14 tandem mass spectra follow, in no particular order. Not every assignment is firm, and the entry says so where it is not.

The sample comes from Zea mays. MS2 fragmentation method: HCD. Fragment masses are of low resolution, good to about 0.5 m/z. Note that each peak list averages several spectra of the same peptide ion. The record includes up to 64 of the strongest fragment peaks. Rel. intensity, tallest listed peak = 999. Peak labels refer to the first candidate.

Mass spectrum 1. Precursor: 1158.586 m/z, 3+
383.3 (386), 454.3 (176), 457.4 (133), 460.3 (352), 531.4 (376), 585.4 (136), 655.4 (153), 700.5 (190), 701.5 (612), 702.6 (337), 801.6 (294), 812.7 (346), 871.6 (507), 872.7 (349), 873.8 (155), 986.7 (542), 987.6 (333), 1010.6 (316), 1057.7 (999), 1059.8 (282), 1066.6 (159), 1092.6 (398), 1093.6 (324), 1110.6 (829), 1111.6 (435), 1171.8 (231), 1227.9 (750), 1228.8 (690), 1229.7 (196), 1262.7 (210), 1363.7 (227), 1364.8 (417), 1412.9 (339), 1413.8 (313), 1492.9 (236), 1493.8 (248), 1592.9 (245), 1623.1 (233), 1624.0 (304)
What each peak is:
460.3	y4
531.4	y5
701.5	y7
871.6	y9
986.7	y10
1057.7	y11
1227.9	y13
1412.9	y15
1623.1	y17
1492.9	y30 2+
1010.6	b9
1364.8	b13
1493.8	b14
1592.9	b15
702.6	y7 isotope
872.7	y9 isotope
987.6	y10 isotope
1228.8	y13 isotope
1413.8	y15 isotope
ID: TPGHPEN(deam)FETPGVEVTTGPLGQGIAN(deam)AVGLALAEK, 55% or TPGHPENFETPGVEVTTGPLGQ(deam)GIAN(deam)AVGLALAEK, 45%
The peaks do not settle the modification site.
Protein: Transketolase, chloroplastic (Q7SIC9)

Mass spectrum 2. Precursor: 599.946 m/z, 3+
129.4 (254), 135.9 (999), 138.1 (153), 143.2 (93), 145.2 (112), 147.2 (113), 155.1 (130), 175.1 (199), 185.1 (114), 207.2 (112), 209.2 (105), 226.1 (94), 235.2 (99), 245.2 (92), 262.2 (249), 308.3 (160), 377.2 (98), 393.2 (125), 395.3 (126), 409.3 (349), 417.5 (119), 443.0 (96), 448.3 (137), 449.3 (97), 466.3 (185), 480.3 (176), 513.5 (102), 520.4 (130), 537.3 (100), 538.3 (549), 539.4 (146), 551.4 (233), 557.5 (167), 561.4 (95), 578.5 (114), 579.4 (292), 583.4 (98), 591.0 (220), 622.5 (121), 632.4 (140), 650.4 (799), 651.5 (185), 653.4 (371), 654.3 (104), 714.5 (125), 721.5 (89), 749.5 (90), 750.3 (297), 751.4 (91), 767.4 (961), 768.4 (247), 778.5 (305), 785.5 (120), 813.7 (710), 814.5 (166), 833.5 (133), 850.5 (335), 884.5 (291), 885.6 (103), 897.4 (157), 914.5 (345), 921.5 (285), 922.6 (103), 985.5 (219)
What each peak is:
175.1	y1
262.2	y2
409.3	y3
538.3	y4
653.4	y5
767.4	y6
914.5	y7
985.5	y8
308.3	b3
395.3	b4
466.3	b5
579.4	b6
650.4	b7
884.5	b9
443.0	b9 2+
245.2	y2-NH3
750.3	y6-NH3
897.4	y7-NH3
448.3	b5-H2O
561.4	b6-H2O
632.4	b7-H2O
143.2	a2
551.4	a6
135.9	Imm-Y
539.4	y4 isotope
651.5	b7 isotope
654.3	y5 isotope
751.4	y6-NH3 isotope
768.4	y6 isotope
885.6	b9 isotope
ID: VAHSALAYAM(ox)NDEFSR, 99%
PTMs: oxidation on M10

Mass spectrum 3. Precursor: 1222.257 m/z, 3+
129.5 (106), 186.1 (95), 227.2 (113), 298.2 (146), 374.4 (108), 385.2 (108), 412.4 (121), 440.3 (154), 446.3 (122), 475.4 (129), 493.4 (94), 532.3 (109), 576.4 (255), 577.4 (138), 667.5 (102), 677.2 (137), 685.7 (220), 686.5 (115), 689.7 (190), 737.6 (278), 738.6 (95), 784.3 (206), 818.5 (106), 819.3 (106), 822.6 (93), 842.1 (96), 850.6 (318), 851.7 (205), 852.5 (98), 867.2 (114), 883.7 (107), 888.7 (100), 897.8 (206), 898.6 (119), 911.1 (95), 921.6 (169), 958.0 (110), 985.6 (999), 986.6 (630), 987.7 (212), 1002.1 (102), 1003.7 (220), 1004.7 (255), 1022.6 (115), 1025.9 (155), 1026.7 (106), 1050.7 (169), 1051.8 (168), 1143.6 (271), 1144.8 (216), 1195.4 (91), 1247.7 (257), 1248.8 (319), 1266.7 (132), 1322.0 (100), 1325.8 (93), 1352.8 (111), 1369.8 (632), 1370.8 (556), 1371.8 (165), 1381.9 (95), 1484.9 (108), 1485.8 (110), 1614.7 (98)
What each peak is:
374.4	y3
475.4	y4
576.4	y5
818.5	y7
986.6	y9
1370.8	y13
1485.8	y14
440.3	b4
737.6	b7
850.6	b8
921.6	b9
1050.7	b10
1266.7	b12
1381.9	b13
1352.8	y13-H2O
412.4	a4
822.6	a8
1248.8	y24-H2O 2+ or b12-H2O
738.6	b7 isotope
851.7	b8 isotope
987.7	y9 isotope
1371.8	y13 isotope
ID: RPSVPTVIAETDDN(deam)ANIANAEDPEGTPAQ(deam)LTTAQR, 45% or RPSVPTVIAETDDNAN(deam)IANAEDPEGTPAQ(deam)LTTAQR, 20% or RPSVPTVIAETDDN(deam)AN(deam)IANAEDPEGTPAQLTTAQR, 15% or RPSVPTVIAETDDN(deam)ANIAN(deam)AEDPEGTPAQLTTAQR, 10%
The peaks do not settle the modification site.

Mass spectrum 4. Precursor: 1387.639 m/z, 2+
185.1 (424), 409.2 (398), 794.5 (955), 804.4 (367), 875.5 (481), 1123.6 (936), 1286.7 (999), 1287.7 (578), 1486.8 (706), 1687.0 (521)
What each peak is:
794.5	y7
1123.6	y10
1286.7	y11
1486.8	y13
1687.0	y15
875.5	a8
1287.7	y11 isotope
ID: VPSLEDDFGQEAAEYLSEC(cam)LLSSSK, 60%

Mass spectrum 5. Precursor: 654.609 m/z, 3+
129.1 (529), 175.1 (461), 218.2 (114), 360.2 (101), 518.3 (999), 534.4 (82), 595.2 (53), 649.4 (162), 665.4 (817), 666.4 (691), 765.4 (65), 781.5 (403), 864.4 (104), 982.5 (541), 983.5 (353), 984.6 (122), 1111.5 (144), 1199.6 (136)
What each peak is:
175.1	y1
518.3	y4
665.4	y5
982.5	y8
1111.5	y9
534.4	b10 2+
649.4	b12 2+
1199.6	b12-H3PO4
983.5	y8 isotope
ID: S(ph)ASHTSLSESDDFELTR, 30% or SASHTS(ph)LSESDDFELTR, 20% or SAS(ph)HTSLSESDDFELTR, 20% or SASHT(ph)SLSESDDFELTR, 10%
The peaks do not settle the modification site.

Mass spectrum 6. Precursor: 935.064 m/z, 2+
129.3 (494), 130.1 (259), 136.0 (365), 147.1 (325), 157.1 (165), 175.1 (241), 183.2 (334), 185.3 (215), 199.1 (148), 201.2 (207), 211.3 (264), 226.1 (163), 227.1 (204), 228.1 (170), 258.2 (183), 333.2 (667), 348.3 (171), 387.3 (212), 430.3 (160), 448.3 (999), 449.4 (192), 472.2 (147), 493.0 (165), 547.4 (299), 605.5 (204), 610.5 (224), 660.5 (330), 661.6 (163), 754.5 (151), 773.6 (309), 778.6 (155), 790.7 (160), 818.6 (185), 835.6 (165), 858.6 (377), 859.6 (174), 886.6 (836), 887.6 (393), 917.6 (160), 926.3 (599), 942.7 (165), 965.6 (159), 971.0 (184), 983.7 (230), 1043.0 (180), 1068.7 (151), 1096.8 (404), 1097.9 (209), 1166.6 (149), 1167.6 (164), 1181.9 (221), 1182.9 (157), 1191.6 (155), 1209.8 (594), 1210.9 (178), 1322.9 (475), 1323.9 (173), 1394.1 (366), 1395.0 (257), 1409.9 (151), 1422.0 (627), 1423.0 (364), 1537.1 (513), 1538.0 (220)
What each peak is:
147.1	y1
333.2	y3
448.3	y4
547.4	y5
660.5	y6
610.5	b5
1209.8	b10
605.5	b10 2+
1322.9	b11
1422.0	b12
1537.1	b13
258.2	y2-H2O
430.3	y4-H2O
129.3	a1
1181.9	a10
773.6	y7 or b6
886.6	y8 or b7
965.6	y9-H2O or b8-H2O
983.7	b8 or y9
1096.8	y10 or b9
926.3	precursor-H2O 2+
136.0	Imm-Y
449.4	y4 isotope
661.6	y6 isotope
1210.9	b10 isotope
1323.9	b11 isotope
1423.0	b12 isotope
1538.0	b13 isotope
ID: RLVLQYIPLILVN(deam)GEK, 99%
PTMs: deamidation on N13

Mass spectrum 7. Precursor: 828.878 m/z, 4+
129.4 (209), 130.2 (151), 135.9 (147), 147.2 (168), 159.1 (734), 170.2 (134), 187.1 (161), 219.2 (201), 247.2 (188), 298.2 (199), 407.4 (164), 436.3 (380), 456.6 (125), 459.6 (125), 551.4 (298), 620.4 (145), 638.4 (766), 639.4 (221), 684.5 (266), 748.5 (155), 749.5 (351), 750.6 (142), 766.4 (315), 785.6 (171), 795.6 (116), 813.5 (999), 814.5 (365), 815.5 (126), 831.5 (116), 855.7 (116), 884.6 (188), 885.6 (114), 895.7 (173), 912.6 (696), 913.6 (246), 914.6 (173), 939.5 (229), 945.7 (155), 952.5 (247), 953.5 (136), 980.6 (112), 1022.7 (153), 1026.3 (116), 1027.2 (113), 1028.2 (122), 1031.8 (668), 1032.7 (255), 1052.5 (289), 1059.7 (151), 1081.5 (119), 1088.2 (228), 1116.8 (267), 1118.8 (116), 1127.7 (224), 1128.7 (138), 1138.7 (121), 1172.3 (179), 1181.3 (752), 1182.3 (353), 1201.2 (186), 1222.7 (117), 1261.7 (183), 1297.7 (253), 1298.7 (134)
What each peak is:
147.2	y1
436.3	y4
551.4	y5
638.4	y6
766.4	y7
952.5	y8
1081.5	y9
1138.7	y10
831.5	y15 2+
1127.7	y20 2+
1201.2	y21 2+
684.5	b6
813.5	b7
407.4	b7 2+
912.6	b8
1059.7	b9
1261.7	b11
945.7	b16 2+
1031.8	b18 2+
1088.2	b19 2+
1116.8	b20 2+
1181.3	b21 2+
1022.7	b18-H2O 2+
1172.3	b21-H2O 2+
785.6	a7
884.6	a8
159.1	Imm-W
639.4	y6 isotope
814.5	b7 isotope
913.6	b8 isotope
953.5	y8 isotope
ID: RPSLTEEVFSDGWFHTGDIGEWQSN(deam)GTMK, 99%
PTMs: deamidation on N25

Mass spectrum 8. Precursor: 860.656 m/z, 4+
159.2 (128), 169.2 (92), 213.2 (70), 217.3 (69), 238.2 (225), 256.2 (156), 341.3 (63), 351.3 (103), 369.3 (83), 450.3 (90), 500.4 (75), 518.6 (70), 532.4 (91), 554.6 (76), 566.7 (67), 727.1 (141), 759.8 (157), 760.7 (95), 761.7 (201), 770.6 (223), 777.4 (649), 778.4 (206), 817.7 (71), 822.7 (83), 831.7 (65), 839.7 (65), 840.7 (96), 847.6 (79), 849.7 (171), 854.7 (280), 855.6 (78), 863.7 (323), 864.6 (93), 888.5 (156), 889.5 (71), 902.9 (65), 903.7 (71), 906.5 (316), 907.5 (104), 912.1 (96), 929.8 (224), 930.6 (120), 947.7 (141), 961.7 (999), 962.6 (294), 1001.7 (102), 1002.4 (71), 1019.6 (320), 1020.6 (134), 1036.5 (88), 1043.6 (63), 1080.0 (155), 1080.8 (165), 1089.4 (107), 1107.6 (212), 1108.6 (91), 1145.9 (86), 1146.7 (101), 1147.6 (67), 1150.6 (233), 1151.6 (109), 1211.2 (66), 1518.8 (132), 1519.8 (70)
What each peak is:
450.3	y4
777.4	y7
906.5	y8
1019.6	y9
1150.6	y10
1518.8	y14
532.4	b4
1036.5	b8
1107.6	b9
554.6	b9 2+
727.1	b12 2+
770.6	b13 2+
863.7	b14 2+
912.1	b15 2+
961.7	b16 2+
1145.9	b20 2+
1211.2	b21 2+
902.9	b15-H2O 2+
888.5	y8-H2O or b23 3+
1089.4	b19 2+ or y29-H2O 3+
159.2	Imm-W
778.4	y7 isotope
907.5	y8 isotope
1020.6	y9 isotope
1108.6	b9 isotope
1151.6	y10 isotope
1519.8	y14 isotope
ID: RLM(ox)DYGFHAPTM(ox)SWPVPGTLMIEPTESESK, 98%
PTMs: oxidation on M3 and oxidation on M12

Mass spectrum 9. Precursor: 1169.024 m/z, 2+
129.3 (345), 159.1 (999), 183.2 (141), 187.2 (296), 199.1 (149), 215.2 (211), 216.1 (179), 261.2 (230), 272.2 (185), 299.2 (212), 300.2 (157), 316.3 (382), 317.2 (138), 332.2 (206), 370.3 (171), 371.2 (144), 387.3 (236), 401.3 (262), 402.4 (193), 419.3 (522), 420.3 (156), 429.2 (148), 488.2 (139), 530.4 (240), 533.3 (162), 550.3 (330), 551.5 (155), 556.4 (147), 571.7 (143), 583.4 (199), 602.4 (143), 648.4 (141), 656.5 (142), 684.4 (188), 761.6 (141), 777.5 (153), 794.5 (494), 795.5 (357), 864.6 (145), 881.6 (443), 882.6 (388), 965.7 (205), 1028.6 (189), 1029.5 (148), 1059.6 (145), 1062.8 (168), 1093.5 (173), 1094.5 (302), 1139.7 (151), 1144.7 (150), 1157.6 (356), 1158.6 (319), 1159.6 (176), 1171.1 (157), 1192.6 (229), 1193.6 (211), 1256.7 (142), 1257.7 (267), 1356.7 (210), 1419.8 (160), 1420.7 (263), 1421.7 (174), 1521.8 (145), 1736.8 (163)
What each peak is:
261.2	y2
332.2	y3
419.3	y4
550.3	y5
794.5	y7
881.6	y8
1028.6	y9
1157.6	y10
1256.7	y11
1419.8	y12
1736.8	y15
215.2	b2
401.3	b3
530.4	b4
129.3	y1-H2O
533.3	y5-NH3
777.5	y7-NH3
864.6	y8-NH3
1139.7	y10-H2O
583.4	b5-H2O
684.4	b6-H2O
187.2	a2
159.1	Imm-W
420.3	y4 isotope
551.5	y5 isotope
1029.5	y9 isotope
1158.6	y10 isotope
ID: TLWEATN(deam)TYVEM(ox)SPFMSANK, 98%
PTMs: deamidation on N7 and oxidation on M12

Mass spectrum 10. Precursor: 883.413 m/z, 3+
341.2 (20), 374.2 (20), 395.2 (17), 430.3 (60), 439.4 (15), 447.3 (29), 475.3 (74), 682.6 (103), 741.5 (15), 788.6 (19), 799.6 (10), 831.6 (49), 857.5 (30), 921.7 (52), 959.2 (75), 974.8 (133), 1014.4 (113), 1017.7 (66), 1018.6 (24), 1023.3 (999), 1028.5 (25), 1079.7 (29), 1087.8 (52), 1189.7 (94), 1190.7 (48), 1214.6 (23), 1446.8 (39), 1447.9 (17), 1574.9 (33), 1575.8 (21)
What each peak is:
430.3	y4
831.6	y7
1017.7	y9
1189.7	y11
1446.8	y14
1574.9	y16
974.8	y19 2+
1023.3	y20 2+
682.6	y20 3+
1087.8	y21 2+
475.3	b5
1014.4	y20-H2O 2+
447.3	a5
1018.6	y9 isotope
1190.7	y11 isotope
1447.9	y14 isotope
1575.8	y16 isotope
ID: SSSNVEPPEFGAAADGDADRNMILGK, 90%
PTMs: none

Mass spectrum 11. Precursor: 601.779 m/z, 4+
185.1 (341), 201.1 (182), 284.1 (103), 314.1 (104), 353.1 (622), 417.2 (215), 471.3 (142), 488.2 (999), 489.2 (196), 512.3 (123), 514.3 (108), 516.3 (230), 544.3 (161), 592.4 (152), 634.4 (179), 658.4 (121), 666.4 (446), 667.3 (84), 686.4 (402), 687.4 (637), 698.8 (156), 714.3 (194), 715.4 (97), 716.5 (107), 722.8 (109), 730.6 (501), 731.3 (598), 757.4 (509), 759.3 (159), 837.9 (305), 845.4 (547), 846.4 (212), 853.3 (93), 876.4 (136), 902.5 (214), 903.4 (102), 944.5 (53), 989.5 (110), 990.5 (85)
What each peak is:
417.2	y3
488.2	y4
730.6	y6
845.4	y7
944.5	y8
514.3	b4
544.3	b9 2+
666.4	b11 2+
837.9	b14 2+
902.5	b15 2+
489.2	y4 isotope
846.4	y7 isotope
ID: RKDNPEAM(ox)EEDEVDEIAEIR, 90%
PTMs: oxidation on M8

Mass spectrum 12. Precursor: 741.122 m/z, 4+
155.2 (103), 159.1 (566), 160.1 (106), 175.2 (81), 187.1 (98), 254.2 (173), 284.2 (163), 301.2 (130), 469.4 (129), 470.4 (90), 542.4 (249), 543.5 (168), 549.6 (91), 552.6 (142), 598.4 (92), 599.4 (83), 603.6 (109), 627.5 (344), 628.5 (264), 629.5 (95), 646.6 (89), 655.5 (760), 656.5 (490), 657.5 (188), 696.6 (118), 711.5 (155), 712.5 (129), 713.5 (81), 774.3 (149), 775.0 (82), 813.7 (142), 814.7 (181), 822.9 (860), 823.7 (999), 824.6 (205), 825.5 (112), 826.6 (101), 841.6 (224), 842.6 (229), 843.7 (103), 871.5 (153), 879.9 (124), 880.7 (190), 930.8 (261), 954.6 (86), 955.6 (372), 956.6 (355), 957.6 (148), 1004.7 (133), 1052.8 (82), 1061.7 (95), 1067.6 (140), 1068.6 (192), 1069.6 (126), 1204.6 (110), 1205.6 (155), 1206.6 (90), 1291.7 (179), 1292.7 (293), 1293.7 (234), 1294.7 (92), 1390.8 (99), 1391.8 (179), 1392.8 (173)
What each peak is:
175.2	y1
469.4	y3
598.4	y4
711.5	y5
1068.6	y8
1205.6	y9
603.6	y9 2+
1292.7	y10
1391.8	y11
696.6	y11 2+
822.9	y14 2+
879.9	y15 2+
930.8	y16 2+
542.4	b5
655.5	b6
841.6	b7
955.6	b8
254.2	b2-NH3
627.5	a6
159.1	Imm-W
1206.6	y9 isotope
1293.7	y10 isotope
1392.8	y11 isotope
ID: RNLTGIWNFTNPGVVSHN(deam)EILEMYR, 95%
PTMs: deamidation on N18

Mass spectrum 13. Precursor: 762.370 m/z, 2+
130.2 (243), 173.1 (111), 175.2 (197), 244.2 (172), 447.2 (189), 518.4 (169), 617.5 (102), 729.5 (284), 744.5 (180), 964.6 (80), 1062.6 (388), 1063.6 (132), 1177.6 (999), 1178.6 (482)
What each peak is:
244.2	b2
729.5	b7
1062.6	b10
1177.6	b11
130.2	y1-NH3
1063.6	b10 isotope
1178.6	b11 isotope
ID: RSSDVPSFADDLSK, 90%
PTMs: none

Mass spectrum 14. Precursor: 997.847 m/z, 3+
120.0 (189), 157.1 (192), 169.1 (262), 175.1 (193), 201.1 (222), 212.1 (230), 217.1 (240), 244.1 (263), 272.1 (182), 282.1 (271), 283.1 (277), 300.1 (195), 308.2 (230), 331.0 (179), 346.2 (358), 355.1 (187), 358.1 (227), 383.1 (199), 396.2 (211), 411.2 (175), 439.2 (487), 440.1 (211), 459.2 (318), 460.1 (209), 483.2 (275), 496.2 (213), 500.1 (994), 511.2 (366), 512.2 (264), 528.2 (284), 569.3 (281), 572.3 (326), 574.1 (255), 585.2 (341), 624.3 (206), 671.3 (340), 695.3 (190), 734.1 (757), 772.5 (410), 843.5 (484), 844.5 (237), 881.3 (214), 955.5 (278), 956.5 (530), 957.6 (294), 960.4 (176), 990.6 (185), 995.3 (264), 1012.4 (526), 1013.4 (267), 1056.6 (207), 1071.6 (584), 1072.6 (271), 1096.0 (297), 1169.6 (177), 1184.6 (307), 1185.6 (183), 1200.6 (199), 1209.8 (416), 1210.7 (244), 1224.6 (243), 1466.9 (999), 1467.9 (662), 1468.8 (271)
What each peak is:
175.1	y1
346.2	y3
459.2	y4
572.3	y5
772.5	y7
843.5	y8
956.5	y9
1071.6	y10
1184.6	y11
1466.9	y15
734.1	y15 2+
990.6	y20 2+
1209.8	y24 2+
217.1	b2
331.0	b3
574.1	b5
881.3	b8
1012.4	b9
157.1	y1-H2O
272.1	y2-NH3
1200.6	y24-H2O 2+
995.3	b9-NH3
671.3	y6 or b6
844.5	y8 isotope
957.6	y9 isotope
1013.4	b9 isotope
1072.6	y10 isotope
1185.6	y11 isotope
1467.9	y15 isotope
ID: SENENPPLMPAIMTPGGALDLATVLLGNR, 99%
PTMs: none